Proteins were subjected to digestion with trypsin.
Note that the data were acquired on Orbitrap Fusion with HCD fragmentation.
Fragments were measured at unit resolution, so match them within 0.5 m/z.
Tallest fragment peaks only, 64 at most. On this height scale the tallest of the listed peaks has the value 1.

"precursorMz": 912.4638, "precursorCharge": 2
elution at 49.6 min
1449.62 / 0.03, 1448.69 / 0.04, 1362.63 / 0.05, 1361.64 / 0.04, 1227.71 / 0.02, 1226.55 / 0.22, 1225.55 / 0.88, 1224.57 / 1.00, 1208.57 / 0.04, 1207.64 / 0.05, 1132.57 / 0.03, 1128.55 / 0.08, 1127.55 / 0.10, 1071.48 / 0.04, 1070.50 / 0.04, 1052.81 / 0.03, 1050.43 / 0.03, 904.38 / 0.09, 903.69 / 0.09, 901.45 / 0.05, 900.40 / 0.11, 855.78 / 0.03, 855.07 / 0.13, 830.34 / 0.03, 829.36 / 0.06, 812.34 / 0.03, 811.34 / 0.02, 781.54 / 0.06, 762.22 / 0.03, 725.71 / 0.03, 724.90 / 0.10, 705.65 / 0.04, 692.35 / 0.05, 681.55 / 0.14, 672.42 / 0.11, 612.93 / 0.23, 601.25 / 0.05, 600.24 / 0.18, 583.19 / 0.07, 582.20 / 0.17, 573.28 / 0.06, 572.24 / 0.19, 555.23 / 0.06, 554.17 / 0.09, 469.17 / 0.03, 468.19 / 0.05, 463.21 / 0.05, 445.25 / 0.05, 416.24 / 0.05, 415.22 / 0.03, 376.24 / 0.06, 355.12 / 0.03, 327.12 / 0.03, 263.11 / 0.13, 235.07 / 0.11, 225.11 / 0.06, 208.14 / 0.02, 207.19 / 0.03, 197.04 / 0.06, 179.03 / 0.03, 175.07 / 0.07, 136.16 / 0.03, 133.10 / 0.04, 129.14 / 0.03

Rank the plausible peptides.
DFLSHPGGIAHFEQLR
Match confidence: near certain

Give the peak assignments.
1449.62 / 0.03 [y13 M+1], 1448.69 / 0.04 [y13], 1362.63 / 0.05 [unknown], 1361.64 / 0.04 [y12], 1227.71 / 0.02 [unknown], 1226.55 / 0.22 [unknown], 1225.55 / 0.88 [y11 M+1], 1224.57 / 1.00 [y11], 1208.57 / 0.04 [y11-NH3 M+1], 1207.64 / 0.05 [y11-NH3], 1132.57 / 0.03 [b11], 1128.55 / 0.08 [y10 M+1], 1127.55 / 0.10 [y10], 1071.48 / 0.04 [unknown], 1070.50 / 0.04 [y9], 1052.81 / 0.03 [unknown], 1050.43 / 0.03 [unknown], 904.38 / 0.09 [precursor-NH3++], 903.69 / 0.09 [precursor-H2O++], 901.45 / 0.05 [y7 M+1], 900.40 / 0.11 [y7], 855.78 / 0.03 [unknown], 855.07 / 0.13 [y15++], 830.34 / 0.03 [y6 M+1], 829.36 / 0.06 [y6], 812.34 / 0.03 [y6-NH3], 811.34 / 0.02 [unknown], 781.54 / 0.06 [y14++], 762.22 / 0.03 [unknown], 725.71 / 0.03 [unknown], 724.90 / 0.10 [y13++], 705.65 / 0.04 [unknown], 692.35 / 0.05 [y5], 681.55 / 0.14 [y12++], 672.42 / 0.11 [y12-H2O++], 612.93 / 0.23 [y11++], 601.25 / 0.05 [b5 M+1], 600.24 / 0.18 [b5], 583.19 / 0.07 [unknown], 582.20 / 0.17 [b5-H2O], 573.28 / 0.06 [unknown], 572.24 / 0.19 [a5], 555.23 / 0.06 [unknown], 554.17 / 0.09 [unknown], 469.17 / 0.03 [unknown], 468.19 / 0.05 [unknown], 463.21 / 0.05 [b4], 445.25 / 0.05 [b4-H2O], 416.24 / 0.05 [y3], 415.22 / 0.03 [unknown], 376.24 / 0.06 [b3], 355.12 / 0.03 [unknown], 327.12 / 0.03 [unknown], 263.11 / 0.13 [b2], 235.07 / 0.11 [a2], 225.11 / 0.06 [unknown], 208.14 / 0.02 [unknown], 207.19 / 0.03 [unknown], 197.04 / 0.06 [unknown], 179.03 / 0.03 [unknown], 175.07 / 0.07 [y1], 136.16 / 0.03 [unknown], 133.10 / 0.04 [unknown], 129.14 / 0.03 [unknown]

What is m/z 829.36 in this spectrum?
m/z 829.36 is due to y6, that is, the last 6 residues (HFEQLR), charge 1+.

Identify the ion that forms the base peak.
The ion observed at m/z 1224.57 is y11. It represents the last 11 residues (PGGIAHFEQLR), charge 1+.

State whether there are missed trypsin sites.
No.

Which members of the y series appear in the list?
y1, y3, y5, y6, y7, y9, y10, y11, y12, y13, y14 and y15.